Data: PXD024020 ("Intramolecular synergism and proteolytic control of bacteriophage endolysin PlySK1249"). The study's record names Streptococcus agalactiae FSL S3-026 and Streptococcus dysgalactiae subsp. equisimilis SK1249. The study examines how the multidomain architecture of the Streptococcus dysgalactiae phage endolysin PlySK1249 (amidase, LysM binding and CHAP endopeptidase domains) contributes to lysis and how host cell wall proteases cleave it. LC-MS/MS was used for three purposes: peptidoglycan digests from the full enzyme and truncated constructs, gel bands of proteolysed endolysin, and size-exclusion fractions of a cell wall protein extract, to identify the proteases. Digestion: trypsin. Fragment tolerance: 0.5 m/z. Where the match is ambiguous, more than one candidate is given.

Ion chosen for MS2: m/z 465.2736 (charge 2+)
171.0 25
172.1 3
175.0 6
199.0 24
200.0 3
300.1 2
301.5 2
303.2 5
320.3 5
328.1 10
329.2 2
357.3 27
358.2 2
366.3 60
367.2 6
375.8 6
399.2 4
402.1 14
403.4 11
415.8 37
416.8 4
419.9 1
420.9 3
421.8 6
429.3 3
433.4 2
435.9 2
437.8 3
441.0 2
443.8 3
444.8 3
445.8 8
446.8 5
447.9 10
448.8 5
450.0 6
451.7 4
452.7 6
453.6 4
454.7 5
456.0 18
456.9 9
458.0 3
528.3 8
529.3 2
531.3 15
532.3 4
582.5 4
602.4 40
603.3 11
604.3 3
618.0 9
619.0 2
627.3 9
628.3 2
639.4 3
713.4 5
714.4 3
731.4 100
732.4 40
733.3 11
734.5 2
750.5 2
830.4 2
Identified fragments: 731.4 (y6) | 366.3 (y6 2+) | 732.4 (y6 isotope) | 602.4 (y5) | 415.8 (y7 2+) | 357.3 (y6-H2O 2+) | 171.0 (a2) | 199.0 (b2) | 456.0 (precursor-H2O 2+) | 531.3 (y4) | 402.1 (y3) | 603.3 (y5 isotope) | 328.1 (b3) | 627.3 (b6) | 528.3 (b5) | 175.0 (y1) | 303.2 (y2) | 713.4 (y6-H2O) | 532.3 (y4 isotope) | 399.2 (b4) | 628.3 (b6 isotope) | 300.1 (a3) | 529.3 (b5 isotope)
Call: VVEAEVKR (prob. 99%)
Mods: none; Calculated mass: 928.5342 Da; Share of listed intensity explained: 73%; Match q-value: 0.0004; Order not shown by the fragments: none